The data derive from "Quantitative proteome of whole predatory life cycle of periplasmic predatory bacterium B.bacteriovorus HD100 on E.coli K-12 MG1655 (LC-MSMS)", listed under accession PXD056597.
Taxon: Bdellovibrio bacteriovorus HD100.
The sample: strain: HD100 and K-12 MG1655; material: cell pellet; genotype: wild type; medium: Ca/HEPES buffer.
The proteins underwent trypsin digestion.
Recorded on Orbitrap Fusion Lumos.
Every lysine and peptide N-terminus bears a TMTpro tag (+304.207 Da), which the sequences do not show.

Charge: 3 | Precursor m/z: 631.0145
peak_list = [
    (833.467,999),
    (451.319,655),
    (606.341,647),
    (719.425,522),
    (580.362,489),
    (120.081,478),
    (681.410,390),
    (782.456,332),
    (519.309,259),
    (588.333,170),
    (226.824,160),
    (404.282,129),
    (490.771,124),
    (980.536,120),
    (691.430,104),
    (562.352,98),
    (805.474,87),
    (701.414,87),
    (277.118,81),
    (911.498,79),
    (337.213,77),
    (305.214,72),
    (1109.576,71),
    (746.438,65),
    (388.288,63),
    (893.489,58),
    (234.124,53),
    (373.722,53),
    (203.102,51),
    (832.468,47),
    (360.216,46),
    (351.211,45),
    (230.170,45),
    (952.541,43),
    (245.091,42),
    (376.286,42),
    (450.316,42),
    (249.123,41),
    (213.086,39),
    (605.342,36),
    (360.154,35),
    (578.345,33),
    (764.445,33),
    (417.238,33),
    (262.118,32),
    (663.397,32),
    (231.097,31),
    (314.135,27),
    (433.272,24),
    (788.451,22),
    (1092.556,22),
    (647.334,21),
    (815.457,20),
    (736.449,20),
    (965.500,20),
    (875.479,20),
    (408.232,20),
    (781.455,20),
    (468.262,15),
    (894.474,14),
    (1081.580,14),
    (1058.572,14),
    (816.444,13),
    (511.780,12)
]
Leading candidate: VDSLNFETTEK
How sure: confident
Close rivals: -
Mods: only the fixed ones | Molecular formula: C71[13C]14H137N15[15N]4O28 | Theoretical neutral mass: 1890.0232 Da | Mass error: -0.8 ppm | Backbone bonds with an ion: 10 of 10 | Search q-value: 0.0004 | From protein: Transcription termination factor Rho (rho, Q6MRL2) | Observed mass: 1890.022 Da
Assigned peaks:
120.081: imm. F
203.102: int(TT)
213.086: int(ET-H2O)
231.097: int(ET)
234.124: int(NF-CO)
249.123: int(FE-CO)
262.118: int(NF)
277.118: int(FE)
305.214: intact tag
376.286: a1
404.282: b1
451.319: y1
519.309: b2
562.352: y2-H2O
578.345: a3
580.362: y2
588.333: b3-H2O
606.341: b3
663.397: y3-H2O
681.410: y3
691.430: a4
701.414: b4-H2O
719.425: b4
764.445: y4-H2O
782.456: y4
805.474: a5
815.457: b5-H2O
816.444: b5-NH3
833.467: b5
893.489: y5-H2O
894.474: y5-NH3
911.498: y5
952.541: a6
980.536: b6
1058.572: y6
1081.580: a7
1092.556: b7-NH3
1109.576: b7